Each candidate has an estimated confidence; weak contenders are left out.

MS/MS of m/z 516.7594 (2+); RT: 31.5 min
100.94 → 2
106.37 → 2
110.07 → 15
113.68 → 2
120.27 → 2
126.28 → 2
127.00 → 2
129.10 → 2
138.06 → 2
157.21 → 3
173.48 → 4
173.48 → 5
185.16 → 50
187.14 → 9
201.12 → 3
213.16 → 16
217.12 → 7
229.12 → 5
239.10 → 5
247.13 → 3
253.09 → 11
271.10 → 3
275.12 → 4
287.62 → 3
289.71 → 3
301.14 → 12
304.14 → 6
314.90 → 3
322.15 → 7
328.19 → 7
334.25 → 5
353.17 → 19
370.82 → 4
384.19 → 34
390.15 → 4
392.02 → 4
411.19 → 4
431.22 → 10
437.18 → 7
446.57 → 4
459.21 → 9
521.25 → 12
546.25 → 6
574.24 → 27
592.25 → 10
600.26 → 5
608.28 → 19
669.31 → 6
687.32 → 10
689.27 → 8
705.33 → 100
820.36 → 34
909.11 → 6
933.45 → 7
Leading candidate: VLDPSHHDI (99%)
Modified residues: none | Molecular formula: C45H69N13O15 | Calculated monoisotopic mass: 1031.5036 Da | Mass error: +0.6 ppm | Organism: Homo sapiens | Observed mass: 1031.504 Da | Order not fixed by the main ion series: D8-I9
Fragment matches:
110.07,imm(H)
185.16,a2
213.16,b2
229.12,y2-H2O
247.13,y2
253.09,internal-HD
275.12,internal-HH
304.14,internal-PSH-H2O
322.15,internal-PSH
328.19,b3
353.17,y6²⁺
384.19,y3
390.15,internal-HHD
437.18,internal-DPSH
459.21,internal-PSHH
521.25,y4
574.24,internal-PSHHD
608.28,y5
687.32,y6-H2O
705.33,y6
820.36,y7
933.45,y8

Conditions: The material is from Homo sapiens. The sample: run type: fraction series; strain: SK-N-MC expressing HLA-A*02:01; material: cells; health: Ewing sarcoma; treatment: untreated; extract: HLA class I peptides (bb7.2 immunoprecipitation); fraction: 2. The spectra come from peptides that were not subjected to protease digestion. The mass spectrometer used for acquisition was Orbitrap Fusion.